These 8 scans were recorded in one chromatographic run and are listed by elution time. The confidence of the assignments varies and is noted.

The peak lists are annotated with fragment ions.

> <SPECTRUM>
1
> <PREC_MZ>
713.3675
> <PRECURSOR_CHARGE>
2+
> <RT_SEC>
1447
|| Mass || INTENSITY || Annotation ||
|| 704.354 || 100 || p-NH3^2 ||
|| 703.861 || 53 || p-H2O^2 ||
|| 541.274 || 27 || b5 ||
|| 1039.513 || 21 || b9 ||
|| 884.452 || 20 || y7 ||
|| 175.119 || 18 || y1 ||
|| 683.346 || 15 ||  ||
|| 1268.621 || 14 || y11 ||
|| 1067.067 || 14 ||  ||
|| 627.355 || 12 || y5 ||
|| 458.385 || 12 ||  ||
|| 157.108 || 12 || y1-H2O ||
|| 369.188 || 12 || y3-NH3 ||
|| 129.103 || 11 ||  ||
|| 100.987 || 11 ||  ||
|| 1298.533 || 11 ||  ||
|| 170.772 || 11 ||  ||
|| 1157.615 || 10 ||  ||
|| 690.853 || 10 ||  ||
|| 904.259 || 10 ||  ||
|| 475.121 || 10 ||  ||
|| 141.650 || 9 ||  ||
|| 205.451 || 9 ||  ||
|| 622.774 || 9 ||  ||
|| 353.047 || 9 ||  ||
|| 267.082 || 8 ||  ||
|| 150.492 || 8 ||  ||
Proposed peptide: RPTADQELQPNR picked at isotope +1 (confidence 0.90)
Molecular formula: C58H97N21O21
Bonds covered: 5 of 11
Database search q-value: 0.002

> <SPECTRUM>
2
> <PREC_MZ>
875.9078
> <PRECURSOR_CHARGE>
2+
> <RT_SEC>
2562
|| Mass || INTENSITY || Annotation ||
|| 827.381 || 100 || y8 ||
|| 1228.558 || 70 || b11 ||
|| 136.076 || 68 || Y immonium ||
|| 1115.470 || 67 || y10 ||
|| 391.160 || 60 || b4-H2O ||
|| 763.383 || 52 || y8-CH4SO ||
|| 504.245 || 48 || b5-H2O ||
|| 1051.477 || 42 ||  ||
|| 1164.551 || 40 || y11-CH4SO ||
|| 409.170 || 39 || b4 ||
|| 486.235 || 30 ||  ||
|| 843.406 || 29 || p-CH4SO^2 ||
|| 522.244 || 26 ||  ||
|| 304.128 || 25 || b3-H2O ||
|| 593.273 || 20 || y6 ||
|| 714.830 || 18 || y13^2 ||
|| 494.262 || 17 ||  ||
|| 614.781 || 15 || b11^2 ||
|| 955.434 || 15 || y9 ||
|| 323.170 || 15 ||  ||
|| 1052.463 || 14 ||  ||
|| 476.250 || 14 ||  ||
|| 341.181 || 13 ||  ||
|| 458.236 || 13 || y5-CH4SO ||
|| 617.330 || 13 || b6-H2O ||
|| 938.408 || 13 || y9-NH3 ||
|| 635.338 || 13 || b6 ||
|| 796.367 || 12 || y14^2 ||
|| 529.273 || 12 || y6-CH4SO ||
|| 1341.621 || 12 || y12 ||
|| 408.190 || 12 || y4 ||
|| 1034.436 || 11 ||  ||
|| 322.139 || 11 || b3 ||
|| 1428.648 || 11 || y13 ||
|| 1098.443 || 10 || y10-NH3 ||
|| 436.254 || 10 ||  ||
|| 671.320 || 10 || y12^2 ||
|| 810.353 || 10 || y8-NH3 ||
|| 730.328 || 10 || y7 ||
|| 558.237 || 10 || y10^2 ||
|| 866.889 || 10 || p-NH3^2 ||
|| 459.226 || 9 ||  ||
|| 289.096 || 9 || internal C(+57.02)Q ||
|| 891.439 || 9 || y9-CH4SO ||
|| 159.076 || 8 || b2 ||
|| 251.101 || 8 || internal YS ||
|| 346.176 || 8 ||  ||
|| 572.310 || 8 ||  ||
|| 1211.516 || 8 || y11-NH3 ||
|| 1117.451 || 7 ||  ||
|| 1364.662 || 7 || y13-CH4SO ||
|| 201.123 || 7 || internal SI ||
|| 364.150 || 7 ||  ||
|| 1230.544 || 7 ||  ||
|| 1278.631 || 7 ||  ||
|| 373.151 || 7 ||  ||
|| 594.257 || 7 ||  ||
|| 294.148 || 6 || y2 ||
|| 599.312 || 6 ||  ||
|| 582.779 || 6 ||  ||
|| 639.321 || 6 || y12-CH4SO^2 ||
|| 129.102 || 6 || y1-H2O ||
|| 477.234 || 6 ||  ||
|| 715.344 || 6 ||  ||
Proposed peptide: GTYSIIC(+57.02)QPHANGGM(+15.99)K picked at isotope +1 (confidence 0.99)
Molecular formula: C73H116N22O24S2
Bonds covered: 11 of 15
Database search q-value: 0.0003

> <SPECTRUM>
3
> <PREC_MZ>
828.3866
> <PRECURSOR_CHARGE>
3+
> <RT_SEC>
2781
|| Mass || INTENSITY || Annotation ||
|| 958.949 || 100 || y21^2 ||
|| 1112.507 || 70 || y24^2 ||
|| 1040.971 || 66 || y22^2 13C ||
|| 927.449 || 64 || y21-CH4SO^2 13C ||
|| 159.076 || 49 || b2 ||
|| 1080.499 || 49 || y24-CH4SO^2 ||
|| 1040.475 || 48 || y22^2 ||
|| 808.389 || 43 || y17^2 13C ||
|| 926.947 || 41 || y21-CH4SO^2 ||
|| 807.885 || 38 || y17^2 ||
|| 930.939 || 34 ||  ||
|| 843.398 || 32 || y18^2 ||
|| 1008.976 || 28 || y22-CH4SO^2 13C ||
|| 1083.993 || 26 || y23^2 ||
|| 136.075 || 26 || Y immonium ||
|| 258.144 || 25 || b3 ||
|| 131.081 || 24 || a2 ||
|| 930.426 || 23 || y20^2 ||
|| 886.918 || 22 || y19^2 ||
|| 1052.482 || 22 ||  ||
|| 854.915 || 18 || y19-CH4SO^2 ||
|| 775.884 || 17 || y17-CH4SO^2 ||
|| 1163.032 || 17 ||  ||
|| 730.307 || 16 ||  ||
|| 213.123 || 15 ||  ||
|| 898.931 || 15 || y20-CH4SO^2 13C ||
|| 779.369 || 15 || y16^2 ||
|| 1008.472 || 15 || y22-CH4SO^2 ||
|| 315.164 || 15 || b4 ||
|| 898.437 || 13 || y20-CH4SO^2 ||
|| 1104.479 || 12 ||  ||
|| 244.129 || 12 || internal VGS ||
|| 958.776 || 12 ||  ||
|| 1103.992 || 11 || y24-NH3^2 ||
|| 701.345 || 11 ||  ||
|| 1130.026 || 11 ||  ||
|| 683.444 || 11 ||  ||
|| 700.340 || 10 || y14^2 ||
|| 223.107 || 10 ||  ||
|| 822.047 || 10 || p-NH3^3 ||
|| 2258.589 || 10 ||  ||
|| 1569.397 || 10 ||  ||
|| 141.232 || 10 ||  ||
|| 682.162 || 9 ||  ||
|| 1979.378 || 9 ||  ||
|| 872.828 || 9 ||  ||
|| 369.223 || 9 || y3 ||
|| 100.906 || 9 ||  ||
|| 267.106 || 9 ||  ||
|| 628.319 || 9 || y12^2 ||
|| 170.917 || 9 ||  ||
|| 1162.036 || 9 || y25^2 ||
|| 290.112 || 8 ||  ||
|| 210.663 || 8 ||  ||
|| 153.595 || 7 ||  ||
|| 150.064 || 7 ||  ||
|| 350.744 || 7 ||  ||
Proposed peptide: SAVGSYGSSAGSAGSGSEGPGM(+15.99)VRPPR picked at isotope +2 (confidence 0.55); else SAVGSYGSSAGSAGSGSEGP(+15.99)GMVRPPR picked at isotope +2 (confidence 0.45)
Species: Marchantia polymorpha

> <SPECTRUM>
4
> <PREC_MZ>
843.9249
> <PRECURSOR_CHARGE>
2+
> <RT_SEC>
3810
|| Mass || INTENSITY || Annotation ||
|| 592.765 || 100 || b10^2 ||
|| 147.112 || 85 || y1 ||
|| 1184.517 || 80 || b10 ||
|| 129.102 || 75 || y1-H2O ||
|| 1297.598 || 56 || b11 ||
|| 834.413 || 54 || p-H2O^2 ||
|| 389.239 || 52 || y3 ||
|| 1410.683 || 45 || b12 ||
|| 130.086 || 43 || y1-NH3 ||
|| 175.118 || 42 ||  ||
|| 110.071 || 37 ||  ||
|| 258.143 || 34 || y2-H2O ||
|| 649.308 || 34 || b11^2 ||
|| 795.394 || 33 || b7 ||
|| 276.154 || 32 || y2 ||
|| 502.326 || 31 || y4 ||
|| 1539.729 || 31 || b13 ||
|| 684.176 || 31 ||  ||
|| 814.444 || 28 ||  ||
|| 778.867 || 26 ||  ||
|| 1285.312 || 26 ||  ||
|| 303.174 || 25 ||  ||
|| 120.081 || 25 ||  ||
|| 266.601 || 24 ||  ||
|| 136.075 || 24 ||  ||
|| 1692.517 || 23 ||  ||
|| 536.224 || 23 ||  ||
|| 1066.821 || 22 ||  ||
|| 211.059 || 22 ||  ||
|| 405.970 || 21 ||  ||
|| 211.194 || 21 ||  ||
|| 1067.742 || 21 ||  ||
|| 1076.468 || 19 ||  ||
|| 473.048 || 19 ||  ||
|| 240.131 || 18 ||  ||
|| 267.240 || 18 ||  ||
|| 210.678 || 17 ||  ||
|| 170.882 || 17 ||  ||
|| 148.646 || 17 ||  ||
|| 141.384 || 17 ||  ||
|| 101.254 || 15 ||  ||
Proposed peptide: LPPRSEDEMEILEK picked at isotope +1 (confidence 0.90)
Molecular formula: C72H120N18O26S
Bonds covered: 5 of 13
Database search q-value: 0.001

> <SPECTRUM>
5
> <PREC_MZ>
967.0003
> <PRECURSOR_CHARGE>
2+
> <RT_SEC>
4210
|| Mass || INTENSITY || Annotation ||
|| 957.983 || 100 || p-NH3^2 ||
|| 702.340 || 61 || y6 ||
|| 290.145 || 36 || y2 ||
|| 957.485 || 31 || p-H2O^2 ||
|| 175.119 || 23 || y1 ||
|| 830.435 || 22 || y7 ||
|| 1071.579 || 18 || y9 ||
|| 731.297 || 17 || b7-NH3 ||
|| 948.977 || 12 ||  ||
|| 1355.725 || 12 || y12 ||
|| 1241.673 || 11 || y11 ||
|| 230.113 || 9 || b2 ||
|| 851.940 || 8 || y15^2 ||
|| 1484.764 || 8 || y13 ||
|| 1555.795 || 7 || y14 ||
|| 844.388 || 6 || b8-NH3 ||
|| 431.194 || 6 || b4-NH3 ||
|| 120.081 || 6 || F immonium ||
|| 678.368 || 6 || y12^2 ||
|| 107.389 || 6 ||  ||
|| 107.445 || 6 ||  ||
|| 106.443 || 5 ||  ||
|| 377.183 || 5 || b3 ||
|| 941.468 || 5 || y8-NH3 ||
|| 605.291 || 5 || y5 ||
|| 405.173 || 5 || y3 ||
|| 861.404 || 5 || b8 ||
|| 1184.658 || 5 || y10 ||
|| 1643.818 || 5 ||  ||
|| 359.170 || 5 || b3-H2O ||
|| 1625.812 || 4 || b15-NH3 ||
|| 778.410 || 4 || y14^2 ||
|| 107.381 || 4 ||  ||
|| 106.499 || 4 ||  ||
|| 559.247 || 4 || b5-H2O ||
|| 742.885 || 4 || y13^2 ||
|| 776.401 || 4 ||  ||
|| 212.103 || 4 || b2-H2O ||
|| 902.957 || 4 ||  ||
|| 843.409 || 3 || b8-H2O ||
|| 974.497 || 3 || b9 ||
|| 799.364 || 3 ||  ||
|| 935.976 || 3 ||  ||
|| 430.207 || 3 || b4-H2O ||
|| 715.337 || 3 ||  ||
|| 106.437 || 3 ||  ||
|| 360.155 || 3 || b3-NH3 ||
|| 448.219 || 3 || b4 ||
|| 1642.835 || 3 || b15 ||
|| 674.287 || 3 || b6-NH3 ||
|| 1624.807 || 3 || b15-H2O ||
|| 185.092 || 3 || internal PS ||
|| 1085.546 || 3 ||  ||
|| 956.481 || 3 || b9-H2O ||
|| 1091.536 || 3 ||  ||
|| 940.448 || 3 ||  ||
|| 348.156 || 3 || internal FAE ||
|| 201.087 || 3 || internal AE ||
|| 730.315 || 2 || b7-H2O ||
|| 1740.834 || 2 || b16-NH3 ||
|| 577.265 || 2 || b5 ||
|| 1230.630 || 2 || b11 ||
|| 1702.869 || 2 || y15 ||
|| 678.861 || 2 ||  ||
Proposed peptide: QTFAENGLLQKPSLDDR picked at isotope +1 (confidence 0.99)
Molecular formula: C83H134N24O29
Bonds covered: 14 of 16
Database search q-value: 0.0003
Species: Marchantia polymorpha

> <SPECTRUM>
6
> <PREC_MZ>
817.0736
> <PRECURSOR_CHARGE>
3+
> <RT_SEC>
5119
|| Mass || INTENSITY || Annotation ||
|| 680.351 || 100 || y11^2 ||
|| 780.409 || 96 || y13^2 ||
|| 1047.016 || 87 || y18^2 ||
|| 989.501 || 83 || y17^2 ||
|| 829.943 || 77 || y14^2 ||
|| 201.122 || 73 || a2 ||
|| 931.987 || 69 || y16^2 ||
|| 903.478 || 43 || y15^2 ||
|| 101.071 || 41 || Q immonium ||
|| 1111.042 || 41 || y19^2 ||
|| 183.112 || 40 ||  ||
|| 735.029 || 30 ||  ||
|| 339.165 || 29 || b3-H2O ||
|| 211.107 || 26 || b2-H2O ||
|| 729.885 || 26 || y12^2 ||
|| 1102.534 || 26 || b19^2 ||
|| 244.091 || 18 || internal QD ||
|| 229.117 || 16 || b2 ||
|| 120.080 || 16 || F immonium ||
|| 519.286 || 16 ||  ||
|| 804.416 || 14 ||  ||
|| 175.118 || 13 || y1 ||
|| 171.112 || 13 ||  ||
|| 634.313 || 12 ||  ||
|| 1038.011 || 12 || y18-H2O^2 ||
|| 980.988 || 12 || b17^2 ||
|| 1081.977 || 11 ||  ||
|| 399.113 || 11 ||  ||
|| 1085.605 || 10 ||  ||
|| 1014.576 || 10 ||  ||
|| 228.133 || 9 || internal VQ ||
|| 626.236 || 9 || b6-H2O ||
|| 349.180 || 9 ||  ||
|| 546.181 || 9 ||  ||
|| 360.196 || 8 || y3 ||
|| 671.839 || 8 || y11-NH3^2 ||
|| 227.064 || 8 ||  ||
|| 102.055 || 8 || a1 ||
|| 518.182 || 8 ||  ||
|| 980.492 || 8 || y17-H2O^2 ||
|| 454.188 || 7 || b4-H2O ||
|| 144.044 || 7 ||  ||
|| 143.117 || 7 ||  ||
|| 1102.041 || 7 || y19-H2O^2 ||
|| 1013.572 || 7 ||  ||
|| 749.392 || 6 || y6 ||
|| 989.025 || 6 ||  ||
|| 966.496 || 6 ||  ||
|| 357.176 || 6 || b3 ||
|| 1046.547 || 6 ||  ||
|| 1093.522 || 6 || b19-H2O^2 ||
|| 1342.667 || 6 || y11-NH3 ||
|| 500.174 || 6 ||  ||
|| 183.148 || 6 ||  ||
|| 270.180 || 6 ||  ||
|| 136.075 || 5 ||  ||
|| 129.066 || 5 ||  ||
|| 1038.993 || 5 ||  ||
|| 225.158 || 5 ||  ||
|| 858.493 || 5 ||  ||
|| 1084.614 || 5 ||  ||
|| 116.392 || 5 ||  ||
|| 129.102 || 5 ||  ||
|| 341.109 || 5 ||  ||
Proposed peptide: EVQDN(+0.98)GFVTVPLRDEFLENAR (confidence 0.99)
Molecular formula: C107H165N29O37
Bonds covered: 14 of 20
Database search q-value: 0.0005
Species: Marchantia polymorpha

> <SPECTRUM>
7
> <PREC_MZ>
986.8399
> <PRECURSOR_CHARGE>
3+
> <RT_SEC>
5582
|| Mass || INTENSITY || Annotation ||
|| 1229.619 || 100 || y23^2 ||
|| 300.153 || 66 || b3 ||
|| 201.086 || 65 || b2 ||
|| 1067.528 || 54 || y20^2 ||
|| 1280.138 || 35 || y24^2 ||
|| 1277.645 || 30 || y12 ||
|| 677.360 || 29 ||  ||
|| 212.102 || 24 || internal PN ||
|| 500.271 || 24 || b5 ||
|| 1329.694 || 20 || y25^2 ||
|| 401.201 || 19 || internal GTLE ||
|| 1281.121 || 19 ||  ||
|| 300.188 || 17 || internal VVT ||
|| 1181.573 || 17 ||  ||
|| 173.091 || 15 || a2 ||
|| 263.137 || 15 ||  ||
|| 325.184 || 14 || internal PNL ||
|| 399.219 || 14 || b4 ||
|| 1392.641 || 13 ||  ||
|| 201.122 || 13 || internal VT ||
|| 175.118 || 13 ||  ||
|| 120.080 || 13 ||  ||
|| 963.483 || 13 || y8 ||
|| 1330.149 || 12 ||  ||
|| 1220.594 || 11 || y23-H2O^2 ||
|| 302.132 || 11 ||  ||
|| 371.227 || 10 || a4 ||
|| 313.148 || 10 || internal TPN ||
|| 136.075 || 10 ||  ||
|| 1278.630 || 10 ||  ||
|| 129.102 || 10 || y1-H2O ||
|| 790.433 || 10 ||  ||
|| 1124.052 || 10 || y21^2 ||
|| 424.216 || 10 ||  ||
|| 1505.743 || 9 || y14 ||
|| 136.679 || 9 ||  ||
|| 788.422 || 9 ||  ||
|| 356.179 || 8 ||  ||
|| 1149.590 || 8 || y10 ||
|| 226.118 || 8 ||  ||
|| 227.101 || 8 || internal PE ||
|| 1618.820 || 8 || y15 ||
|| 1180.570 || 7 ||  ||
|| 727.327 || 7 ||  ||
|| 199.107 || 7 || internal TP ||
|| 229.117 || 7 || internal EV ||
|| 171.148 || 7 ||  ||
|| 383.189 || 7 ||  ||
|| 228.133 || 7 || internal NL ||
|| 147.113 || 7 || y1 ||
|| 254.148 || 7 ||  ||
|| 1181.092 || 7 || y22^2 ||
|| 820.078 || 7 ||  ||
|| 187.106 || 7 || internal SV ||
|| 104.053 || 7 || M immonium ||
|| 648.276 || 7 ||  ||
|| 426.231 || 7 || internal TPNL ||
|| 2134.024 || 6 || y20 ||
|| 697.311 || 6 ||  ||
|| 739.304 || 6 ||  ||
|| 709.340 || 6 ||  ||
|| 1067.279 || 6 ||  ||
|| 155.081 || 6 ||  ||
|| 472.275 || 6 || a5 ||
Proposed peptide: AEVVTPNLPEASMLLDGASVGTLEEMRK picked at isotope +1 (confidence 0.90)
Molecular formula: C126H213N33O44S2
Bonds covered: 13 of 27
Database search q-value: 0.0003

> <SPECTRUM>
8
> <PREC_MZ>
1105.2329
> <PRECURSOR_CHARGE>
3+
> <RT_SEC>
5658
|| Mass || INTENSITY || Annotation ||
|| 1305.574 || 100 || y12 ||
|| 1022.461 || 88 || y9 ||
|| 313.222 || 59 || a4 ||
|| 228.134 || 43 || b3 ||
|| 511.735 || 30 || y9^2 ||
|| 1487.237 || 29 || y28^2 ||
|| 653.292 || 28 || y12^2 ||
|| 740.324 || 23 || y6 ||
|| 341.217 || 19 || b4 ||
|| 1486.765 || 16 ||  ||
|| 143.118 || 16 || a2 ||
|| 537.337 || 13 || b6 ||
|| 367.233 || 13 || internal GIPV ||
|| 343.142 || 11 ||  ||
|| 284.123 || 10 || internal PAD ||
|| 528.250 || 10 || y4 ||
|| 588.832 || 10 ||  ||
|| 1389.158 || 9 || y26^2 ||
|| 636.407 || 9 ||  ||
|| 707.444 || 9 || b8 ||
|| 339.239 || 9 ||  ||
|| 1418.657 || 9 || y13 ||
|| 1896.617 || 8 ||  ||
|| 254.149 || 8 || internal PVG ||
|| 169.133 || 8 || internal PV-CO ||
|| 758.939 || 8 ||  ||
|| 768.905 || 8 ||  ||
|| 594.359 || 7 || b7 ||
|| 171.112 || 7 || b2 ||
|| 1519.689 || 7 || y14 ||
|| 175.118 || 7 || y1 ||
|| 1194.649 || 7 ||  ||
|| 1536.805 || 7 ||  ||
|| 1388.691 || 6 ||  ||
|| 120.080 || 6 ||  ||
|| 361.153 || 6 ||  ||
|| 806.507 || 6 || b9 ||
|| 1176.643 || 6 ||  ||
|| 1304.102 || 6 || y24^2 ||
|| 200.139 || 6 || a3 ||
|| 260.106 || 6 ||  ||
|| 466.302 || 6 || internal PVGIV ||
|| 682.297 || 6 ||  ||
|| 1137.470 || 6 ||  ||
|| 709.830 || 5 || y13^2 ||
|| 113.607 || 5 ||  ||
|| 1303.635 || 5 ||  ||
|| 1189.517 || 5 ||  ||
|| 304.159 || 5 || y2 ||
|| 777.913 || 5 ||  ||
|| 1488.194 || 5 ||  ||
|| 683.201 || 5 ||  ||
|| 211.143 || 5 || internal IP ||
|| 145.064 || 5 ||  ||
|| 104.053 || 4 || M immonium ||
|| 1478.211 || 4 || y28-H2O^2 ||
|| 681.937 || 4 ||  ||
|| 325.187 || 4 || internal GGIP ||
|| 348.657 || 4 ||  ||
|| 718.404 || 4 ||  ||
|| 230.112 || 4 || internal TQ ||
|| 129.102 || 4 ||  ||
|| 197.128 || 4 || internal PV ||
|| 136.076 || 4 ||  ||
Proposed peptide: LGGIPVGIVAVETQTVMQ(+0.98)TIPADPGQPDSHER (confidence 0.40); else LGGIPVGIVAVETQTVMQTIPADPGQPDSHER picked at isotope +1 (confidence 0.35); else LGGIPVGIVAVETQ(+0.98)TVMQTIPADPGQPDSHER (confidence 0.15)
Species: Marchantia polymorpha

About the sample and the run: Origin (species): Marchantia polymorpha. Sample details: run type: fraction series; material: thallus with rhizoids; pooled conditions: Tak-1, Tak-2, Mpfer-1, Mpmri-1; extract: strong cation exchange fractionation; fraction: SCX fraction 8. Digested with trypsin. Fragment spectra were generated by HCD and measured on Q Exactive Plus.